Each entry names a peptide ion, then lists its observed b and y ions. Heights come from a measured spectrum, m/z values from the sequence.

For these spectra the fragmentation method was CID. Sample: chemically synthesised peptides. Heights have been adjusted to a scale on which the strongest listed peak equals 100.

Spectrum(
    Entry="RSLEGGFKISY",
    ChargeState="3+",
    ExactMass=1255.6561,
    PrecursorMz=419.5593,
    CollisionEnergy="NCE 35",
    ms2=[(182.081, 27, "y1"), (243.637, 3, "b4^2"), (244.140, 2, "b2"), (269.113, 9, "y2"), (272.148, 3, "b5^2"), (300.659, 8, "b6^2"), (329.184, 10, "y5^2"), (357.224, 15, "b3"), (374.193, 8, "b7^2"), (382.197, 3, "y3"), (386.205, 21, "y7^2"), (438.240, 2, "b8^2"), (486.267, 19, "b4"), (494.782, 23, "b9^2"), (507.269, 3, "y9^2"), (510.292, 10, "y4"), (538.298, 100, "b10^2"), (543.289, 6, "b5"), (600.310, 5, "b6"), (657.361, 13, "y5"), (714.382, 2, "y6"), (747.378, 1, "b7"), (771.404, 5, "y7")]
)

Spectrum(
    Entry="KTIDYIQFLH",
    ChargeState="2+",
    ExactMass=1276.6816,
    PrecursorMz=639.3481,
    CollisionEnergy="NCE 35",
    ms2=[(230.150, 5, "b2"), (269.161, 12, "y2"), (343.234, 5, "b3"), (416.229, 21, "y3"), (431.737, 2, "b7^2"), (458.261, 45, "b4"), (468.235, 1, "y7^2"), (505.271, 4, "b8^2"), (524.777, 2, "y8^2"), (544.288, 28, "y4"), (561.813, 2, "b9^2"), (575.301, 8, "y9^2"), (621.324, 34, "b5"), (657.372, 28, "y5"), (734.408, 23, "b6"), (820.435, 62, "y6"), (862.467, 20, "b7"), (935.462, 39, "y7"), (1009.535, 22, "b8"), (1048.546, 44, "y8"), (1122.619, 100, "b9"), (1149.594, 65, "y9")]
)

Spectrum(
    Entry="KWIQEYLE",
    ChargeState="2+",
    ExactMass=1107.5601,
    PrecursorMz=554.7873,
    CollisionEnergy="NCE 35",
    ms2=[(261.145, 23, "y2"), (315.182, 2, "b2"), (424.208, 26, "y3"), (428.266, 19, "b3"), (481.261, 47, "b7^2"), (681.309, 19, "y5"), (685.367, 24, "b5"), (794.393, 4, "y6"), (848.430, 59, "b6"), (961.514, 100, "b7")]
)

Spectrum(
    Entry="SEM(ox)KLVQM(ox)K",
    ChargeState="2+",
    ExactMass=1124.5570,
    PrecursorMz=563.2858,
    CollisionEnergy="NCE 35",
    ms2=[(294.148, 19, "y2"), (422.207, 19, "y3"), (455.248, 100, "y7^2"), (490.233, 6, "b8^2"), (521.275, 25, "y4"), (605.296, 19, "b5"), (634.359, 25, "y5"), (704.365, 25, "b6"), (762.454, 12, "y6"), (832.423, 6, "b7"), (909.490, 12, "y7"), (979.459, 12, "b8")]
)